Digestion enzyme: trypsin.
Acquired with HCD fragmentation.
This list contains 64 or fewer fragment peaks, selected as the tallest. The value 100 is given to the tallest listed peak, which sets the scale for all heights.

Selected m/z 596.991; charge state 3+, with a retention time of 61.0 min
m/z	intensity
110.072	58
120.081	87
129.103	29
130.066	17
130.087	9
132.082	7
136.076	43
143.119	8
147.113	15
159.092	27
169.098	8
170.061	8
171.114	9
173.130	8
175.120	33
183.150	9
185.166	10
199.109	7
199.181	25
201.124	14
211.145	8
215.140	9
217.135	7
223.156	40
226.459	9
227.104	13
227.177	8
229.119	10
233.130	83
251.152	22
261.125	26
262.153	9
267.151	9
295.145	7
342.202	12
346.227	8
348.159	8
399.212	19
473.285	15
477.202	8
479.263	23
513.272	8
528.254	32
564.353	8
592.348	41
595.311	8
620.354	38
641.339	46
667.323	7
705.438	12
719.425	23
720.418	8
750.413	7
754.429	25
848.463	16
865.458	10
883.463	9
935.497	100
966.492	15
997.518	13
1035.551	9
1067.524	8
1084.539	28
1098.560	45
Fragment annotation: 175.120 y1, 262.153 y2, 399.212 y3, 528.254 y4, 641.339 y5, 754.429 y6, 883.463 y7, 997.518 y8, 1084.539 y9, 251.152 b2, 479.263 b4, 592.348 b5, 705.438 b6, 1035.551 b9, 865.458 y7-H2O, 1067.524 y9-NH3, 346.227 b3-H2O, 223.156 a2, 564.353 a5, 342.202 int ILD, 110.072 H immonium
Best match: HILDLISNELLEHSR (near certain)
Modified residues: none | Chemical formula: C78H129N23O25 | Theoretical neutral mass: 1787.9530 Da | Share of listed intensity explained: 36% | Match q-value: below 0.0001 | Observed mass: 1787.951 Da | Order not shown by the fragments: H1-I2, L3-D4